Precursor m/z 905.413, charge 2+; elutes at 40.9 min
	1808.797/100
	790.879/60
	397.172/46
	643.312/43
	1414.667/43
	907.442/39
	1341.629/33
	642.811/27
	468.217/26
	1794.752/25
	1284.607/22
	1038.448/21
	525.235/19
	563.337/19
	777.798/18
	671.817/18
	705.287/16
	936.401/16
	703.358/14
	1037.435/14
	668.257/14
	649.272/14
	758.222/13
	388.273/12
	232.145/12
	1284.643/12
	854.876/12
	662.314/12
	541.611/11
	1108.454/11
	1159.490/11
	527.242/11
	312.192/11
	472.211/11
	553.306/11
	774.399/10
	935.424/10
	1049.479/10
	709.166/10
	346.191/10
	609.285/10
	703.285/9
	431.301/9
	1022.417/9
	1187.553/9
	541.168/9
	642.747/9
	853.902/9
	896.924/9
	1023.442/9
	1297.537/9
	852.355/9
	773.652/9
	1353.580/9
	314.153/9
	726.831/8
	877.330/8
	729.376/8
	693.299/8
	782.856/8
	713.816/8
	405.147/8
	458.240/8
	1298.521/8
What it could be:
- C(pam)ALVC(pam)EC(pam)TAPESVSGK | good
Modifications: propionamide on C1, propionamide on C5 and propionamide on C7; Elemental formula: C73H124N20O27S3; Monoisotopic mass: 1808.8107 Da; Share of listed intensity explained: 5%; Source protein: Inositol polyphosphate 4-phosphatase type II (INPP4B, O15327); Position in protein: 206-221; Taxon: Homo sapiens; Neutral mass: 1808.811 Da
Explained peaks: b4 458.240, y7 703.358, y8 774.399, y14(2+) 782.856, y10 1049.479

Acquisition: Source species: Homo sapiens. Conditions of this sample: material: cerebral cortex; clinical group: Alzheimer disease; extract: sarkosyl-insoluble fraction. Enzyme: trypsin. Tandem mass spectra were obtained on timsTOF Pro.